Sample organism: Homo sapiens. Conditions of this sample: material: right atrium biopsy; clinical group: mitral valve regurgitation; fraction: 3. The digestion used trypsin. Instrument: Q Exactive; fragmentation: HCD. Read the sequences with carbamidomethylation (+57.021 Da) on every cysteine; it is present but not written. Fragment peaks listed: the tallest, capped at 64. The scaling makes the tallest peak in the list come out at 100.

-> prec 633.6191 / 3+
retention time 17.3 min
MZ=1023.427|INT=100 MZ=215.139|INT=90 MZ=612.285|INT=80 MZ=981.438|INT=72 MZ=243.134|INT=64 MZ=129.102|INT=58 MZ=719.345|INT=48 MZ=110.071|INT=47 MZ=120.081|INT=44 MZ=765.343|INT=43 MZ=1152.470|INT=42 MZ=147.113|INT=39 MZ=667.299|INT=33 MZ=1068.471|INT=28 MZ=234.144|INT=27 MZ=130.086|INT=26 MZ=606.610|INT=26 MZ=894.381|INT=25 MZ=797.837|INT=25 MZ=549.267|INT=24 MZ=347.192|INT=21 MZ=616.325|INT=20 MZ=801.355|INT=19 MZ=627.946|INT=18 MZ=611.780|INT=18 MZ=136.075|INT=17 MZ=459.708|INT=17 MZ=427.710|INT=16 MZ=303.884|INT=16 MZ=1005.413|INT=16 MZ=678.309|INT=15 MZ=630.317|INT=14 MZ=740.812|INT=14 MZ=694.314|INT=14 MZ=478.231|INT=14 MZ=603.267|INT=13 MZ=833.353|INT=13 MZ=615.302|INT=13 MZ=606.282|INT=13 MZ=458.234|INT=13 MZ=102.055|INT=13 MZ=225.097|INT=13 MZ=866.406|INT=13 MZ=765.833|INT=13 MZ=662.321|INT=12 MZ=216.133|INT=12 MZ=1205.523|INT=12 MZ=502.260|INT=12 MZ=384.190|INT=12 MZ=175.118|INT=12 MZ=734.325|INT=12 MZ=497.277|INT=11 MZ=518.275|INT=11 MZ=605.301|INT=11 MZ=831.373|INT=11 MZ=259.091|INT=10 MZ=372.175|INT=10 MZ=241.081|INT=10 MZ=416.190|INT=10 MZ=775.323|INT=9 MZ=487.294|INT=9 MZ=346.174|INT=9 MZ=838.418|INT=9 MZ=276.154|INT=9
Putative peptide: RAETFGGFDSHQM(ox)NASK
Assignment confidence: very high
Mods: oxidation on M13
Source protein: A-kinase anchor protein 13 (AKAP13, Q12802)
Location: 2464-2480
Protein's organism: Homo sapiens
Identified fragments: 147.113: y1; 234.144: y2; 694.314: y6; 831.373: y7; 416.190: y7²⁺; 459.708: y8²⁺; 458.234: b4; 605.301: b5; 662.321: b6; 719.345: b7; 866.406: b8; 981.438: b9; 1068.471: b10; 1205.523: b11; 603.267: b11²⁺; 667.299: b12²⁺; 740.812: b13²⁺; 797.837: b14²⁺; 833.353: b15²⁺; 129.102: y1-H2O; 130.086: y1-NH3; 216.133: y2-H2O; 502.260: y5-CH4SO; 630.317: y6-CH4SO; 384.190: y7-CH4SO²⁺; 427.710: y8-CH4SO²⁺; 838.418: a8; 612.285: precursor-CH4SO³⁺; 627.946: precursor-NH3³⁺; 102.055: imm E; 110.071: imm H; 120.081: imm F